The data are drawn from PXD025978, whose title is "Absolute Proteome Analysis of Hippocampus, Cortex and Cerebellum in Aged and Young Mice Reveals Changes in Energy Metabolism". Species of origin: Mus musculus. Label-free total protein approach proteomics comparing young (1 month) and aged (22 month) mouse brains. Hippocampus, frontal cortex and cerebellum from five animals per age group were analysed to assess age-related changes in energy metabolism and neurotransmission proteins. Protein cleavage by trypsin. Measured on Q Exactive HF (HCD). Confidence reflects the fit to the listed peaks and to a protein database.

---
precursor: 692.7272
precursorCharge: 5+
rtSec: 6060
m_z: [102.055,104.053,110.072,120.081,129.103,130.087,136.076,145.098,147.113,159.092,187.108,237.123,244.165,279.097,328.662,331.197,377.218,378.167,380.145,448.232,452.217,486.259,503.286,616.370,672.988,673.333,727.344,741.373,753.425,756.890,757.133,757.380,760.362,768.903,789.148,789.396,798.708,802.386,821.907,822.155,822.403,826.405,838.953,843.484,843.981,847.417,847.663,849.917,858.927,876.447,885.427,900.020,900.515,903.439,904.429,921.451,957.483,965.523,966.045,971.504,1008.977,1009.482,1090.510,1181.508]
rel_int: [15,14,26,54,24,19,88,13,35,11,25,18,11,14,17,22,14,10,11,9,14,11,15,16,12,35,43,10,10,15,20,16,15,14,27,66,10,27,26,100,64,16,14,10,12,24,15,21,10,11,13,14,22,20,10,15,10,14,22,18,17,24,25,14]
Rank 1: GFRSPQETYDVYCYVDHLDGDVFHITAPSK - high
Mods: none; Error: +3.4 ppm; Bonds covered: 16 of 29; Protein: Versican core protein (Vcan, Q62059); Precursor neutral mass: 3458.600 Da; Cleavage: one end was not made by the enzyme
Peak assignments: 102.055: imm. E, 110.072: imm. H, 120.081: imm. F, 129.103: y1-H2O, 130.087: y1-NH3, 136.076: imm. Y, 147.113: y1, 279.097: int YD, 328.662: b6-NH3++, 331.197: y3, 377.218: y7++, 378.167: int YDV, 380.145: int TYD, 448.232: b4, 452.217: b8++, 486.259: y5-NH3, 503.286: y5, 616.370: y6, 672.988: y18+++, 673.333: b6, 727.344: y19+++, 753.425: y7, 760.362: y20+++, 768.903: y14++, 798.708: y21+++, 802.386: b7, 826.405: y15++, 885.427: b8-H2O, 903.439: b8, 957.483: y17++, 1008.977: y18++, 1009.482: y18++ M+1, 1090.510: y19++, 1181.508: b10